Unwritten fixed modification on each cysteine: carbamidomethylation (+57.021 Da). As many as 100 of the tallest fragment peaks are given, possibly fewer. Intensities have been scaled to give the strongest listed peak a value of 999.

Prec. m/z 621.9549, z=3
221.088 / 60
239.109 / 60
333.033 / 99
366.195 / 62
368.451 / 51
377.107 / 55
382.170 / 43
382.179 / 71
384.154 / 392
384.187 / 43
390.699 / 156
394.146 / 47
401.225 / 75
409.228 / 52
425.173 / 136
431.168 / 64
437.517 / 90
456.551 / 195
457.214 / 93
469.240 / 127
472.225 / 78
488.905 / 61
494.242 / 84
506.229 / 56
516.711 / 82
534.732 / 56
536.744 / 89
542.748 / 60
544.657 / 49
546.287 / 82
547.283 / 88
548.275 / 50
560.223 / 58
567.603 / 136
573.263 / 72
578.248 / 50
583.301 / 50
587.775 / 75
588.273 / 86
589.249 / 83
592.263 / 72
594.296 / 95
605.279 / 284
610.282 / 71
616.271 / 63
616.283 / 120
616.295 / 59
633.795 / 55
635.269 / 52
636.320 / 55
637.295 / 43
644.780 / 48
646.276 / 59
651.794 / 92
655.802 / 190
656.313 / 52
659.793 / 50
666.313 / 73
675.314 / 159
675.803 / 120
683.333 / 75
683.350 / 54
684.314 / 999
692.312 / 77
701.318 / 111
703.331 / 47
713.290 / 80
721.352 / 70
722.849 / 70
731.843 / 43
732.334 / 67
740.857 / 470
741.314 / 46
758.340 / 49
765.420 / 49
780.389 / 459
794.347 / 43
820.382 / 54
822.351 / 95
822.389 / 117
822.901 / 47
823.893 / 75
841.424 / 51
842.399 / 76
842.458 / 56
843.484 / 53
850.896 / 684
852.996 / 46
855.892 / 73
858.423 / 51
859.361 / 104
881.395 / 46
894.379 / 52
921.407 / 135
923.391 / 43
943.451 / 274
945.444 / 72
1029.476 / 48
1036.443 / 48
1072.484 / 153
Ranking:
- YGYIGTHEYPHFSHR - near certain
Modifications: none
Theoretical neutral mass: 1862.8489 Da
Precursor mass error: -3.2 ppm
Intensity explained: 54%
Measured neutral mass: 1862.843 Da
Stretches of unproven order: F12-R15
Ion assignments: y3-NH3 at 382.179, b3 at 384.154, y6 2+ at 390.699, int GTHE at 425.173, y7 2+ at 472.225, y12 3+ at 494.242, y8 2+ at 536.744, y14 3+ at 567.603, y9 2+ at 605.279, prec-NH3 3+ at 616.283, b6-H2O at 637.295, y10 2+ at 655.802, b11 2+ at 659.793, y5-NH3 at 666.313, y11-H2O 2+ at 675.314, y11-NH3 2+ at 675.803, y5 at 683.333, y11 2+ at 684.314, y12-H2O 2+ at 731.843, y12-NH3 2+ at 732.334, y12 2+ at 740.857, y6 at 780.389, y13 2+ at 822.389, y14 2+ at 850.896, b8 at 921.407, y7 at 943.451, y8 at 1072.484

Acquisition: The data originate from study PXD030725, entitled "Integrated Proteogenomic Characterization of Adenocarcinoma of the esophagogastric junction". In terms of species, the sample is from Homo sapiens. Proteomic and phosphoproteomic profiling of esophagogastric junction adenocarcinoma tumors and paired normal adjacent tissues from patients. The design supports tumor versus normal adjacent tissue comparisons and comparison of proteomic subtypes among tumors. Proteins were cut into peptides with trypsin. Spectrometer: autoflex.